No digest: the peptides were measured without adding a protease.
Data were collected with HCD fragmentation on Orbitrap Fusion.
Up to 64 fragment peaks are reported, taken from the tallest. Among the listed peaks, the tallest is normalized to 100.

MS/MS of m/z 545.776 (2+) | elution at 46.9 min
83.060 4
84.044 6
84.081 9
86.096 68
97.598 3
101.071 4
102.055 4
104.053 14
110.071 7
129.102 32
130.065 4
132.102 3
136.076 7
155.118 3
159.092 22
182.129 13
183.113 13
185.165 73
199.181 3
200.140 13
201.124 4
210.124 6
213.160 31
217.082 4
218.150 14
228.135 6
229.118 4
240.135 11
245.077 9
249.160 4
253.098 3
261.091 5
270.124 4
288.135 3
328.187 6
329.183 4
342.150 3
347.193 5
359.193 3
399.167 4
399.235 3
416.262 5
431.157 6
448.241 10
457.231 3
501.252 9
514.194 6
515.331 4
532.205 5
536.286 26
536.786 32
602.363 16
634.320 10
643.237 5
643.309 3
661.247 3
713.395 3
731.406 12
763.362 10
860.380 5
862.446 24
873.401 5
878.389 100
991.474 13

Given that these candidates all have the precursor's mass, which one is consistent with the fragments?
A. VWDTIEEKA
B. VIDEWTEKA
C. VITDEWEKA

The answer is B, VIDEWTEKA. The counts of b and y ions that match are 5 for A, 13 for B and 7 for C.

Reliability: 99%
Peak labels: 218.150 y2 | 347.193 y3 | 448.241 y4 | 634.320 y5 | 763.362 y6 | 878.389 y7 | 991.474 y8 | 213.160 b2 | 328.187 b3 | 457.231 b4 | 643.309 b5 | 873.401 b7 | 501.252 b8++ | 200.140 y2-H2O | 201.124 y2-NH3 | 329.183 y3-H2O | 860.380 y7-H2O | 185.165 a2 | 217.082 int. DE-CO | 229.118 int. ID | 245.077 int. DE | 270.124 int. WT-H2O | 288.135 int. WT | 359.193 int. TEK | 431.157 int. DEW | 532.205 int. DEWT | 84.044 Imm-E-H2O | 84.081 Imm-K-NH3 | 86.096 Imm-L/I | 102.055 Imm-E | 159.092 Imm-W